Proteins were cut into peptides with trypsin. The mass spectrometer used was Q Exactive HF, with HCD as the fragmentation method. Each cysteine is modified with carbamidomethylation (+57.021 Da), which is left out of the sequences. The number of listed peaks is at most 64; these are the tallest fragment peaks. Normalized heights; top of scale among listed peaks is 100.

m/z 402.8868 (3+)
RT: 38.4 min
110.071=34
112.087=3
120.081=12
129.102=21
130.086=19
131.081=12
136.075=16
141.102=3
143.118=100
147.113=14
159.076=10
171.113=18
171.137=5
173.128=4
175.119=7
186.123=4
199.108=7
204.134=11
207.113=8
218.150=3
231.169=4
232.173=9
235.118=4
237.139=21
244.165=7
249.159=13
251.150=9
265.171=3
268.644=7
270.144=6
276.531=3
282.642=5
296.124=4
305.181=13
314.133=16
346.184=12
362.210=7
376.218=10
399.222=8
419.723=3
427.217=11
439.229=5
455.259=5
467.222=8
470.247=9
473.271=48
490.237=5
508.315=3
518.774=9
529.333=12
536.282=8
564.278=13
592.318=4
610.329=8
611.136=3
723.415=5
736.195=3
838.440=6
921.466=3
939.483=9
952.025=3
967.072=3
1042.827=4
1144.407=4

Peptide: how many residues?
Residue count: 12.

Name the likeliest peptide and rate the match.
- GIPTDLHPATGK, very high, 99%

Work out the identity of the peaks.
* 110.071 = Imm-H
* 129.102 = y_1-H2O
* 130.086 = y_1-NH3
* 131.081 = int. TG-CO
* 143.118 = a_2
* 147.113 = y_1
* 159.076 = int. TG
* 171.113 = b_2
* 186.123 = y_2-H2O
* 199.108 = int. PT
* 204.134 = y_2
* 235.118 = int. HP
* 237.139 = y_5²⁺
* 251.150 = int. LH
* 270.144 = int. PAT
* 296.124 = int. PTD-H2O
* 305.181 = y_3
* 314.133 = int. PTD
* 346.184 = y_10³⁺
* 362.210 = y_7²⁺
* 376.218 = y_4
* 419.723 = y_8²⁺
* 427.217 = int. IPTD
* 455.259 = y_5-H2O
* 467.222 = int. TDLH
* 470.247 = y_9²⁺
* 473.271 = y_5
* 518.774 = y_10²⁺
* 564.278 = int. PTDLH
* 592.318 = y_6-H2O
* 610.329 = y_6
* 723.415 = y_7
* 838.440 = y_8
* 939.483 = y_9